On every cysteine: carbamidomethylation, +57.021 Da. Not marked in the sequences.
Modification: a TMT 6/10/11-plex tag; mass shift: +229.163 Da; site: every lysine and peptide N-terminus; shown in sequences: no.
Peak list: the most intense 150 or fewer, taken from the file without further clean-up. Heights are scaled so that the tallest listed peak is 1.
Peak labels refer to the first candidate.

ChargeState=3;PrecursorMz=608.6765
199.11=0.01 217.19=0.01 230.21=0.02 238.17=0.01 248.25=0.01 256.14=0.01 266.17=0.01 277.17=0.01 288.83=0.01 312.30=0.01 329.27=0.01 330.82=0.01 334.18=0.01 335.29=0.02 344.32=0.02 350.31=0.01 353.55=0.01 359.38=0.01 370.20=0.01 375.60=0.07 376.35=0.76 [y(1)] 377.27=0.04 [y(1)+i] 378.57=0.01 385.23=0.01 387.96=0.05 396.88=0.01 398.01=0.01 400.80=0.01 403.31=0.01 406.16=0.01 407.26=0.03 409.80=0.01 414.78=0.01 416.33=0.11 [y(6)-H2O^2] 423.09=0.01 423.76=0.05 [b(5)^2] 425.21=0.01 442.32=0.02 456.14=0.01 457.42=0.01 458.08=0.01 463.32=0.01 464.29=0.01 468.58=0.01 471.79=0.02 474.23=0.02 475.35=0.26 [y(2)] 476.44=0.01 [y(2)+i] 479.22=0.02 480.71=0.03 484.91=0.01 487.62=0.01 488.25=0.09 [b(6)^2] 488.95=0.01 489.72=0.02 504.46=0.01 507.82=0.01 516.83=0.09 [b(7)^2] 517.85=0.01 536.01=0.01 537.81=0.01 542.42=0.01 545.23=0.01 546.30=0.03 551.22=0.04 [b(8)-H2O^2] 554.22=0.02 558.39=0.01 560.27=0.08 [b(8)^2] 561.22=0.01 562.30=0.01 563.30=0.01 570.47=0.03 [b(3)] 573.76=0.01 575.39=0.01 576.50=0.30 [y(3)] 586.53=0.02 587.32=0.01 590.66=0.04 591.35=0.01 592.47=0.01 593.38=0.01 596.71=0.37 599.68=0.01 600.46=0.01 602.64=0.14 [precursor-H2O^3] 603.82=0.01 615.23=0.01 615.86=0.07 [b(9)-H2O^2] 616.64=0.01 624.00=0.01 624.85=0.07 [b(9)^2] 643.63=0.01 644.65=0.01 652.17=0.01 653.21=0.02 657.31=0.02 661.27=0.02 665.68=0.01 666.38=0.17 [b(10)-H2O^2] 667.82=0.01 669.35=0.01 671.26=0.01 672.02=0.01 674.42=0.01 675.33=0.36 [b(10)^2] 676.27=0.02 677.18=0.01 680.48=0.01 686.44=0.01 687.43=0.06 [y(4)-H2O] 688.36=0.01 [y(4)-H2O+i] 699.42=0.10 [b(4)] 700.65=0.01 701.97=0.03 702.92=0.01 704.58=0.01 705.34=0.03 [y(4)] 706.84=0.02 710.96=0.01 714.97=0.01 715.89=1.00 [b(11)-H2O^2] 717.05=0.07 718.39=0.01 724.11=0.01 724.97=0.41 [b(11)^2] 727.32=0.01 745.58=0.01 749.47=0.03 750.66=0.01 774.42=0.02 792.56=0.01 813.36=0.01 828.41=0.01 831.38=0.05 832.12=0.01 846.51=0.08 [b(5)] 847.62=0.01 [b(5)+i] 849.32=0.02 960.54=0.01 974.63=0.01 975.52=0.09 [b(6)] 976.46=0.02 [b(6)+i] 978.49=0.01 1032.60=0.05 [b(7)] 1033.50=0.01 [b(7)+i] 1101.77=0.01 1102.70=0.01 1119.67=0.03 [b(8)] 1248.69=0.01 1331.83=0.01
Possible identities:
- VIQEFEGSETVK: 0.99
Formula: C76[13C]8H136N16[15N]2O26
Calculated mass: 1823.0082 Da
Error: -0.3 ppm
Matched intensity: 73%
Cleavages seen: 9 of 11
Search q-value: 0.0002
From protein: isoleucine--tRNA ligase (PAPYR_809, A0ABQ8UWE3)
Protein's organism: Paratrimastix pyriformis

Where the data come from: organism=Paratrimastix pyriformis. Recorded for this sample: material: cells; tmt channels: differential centrifugation subcellular fractions (LOPIT). Protease for the digest: trypsin. How were the spectra acquired? On Orbitrap Fusion, using CID. Fragments were measured at unit resolution, so match them within 0.5 m/z.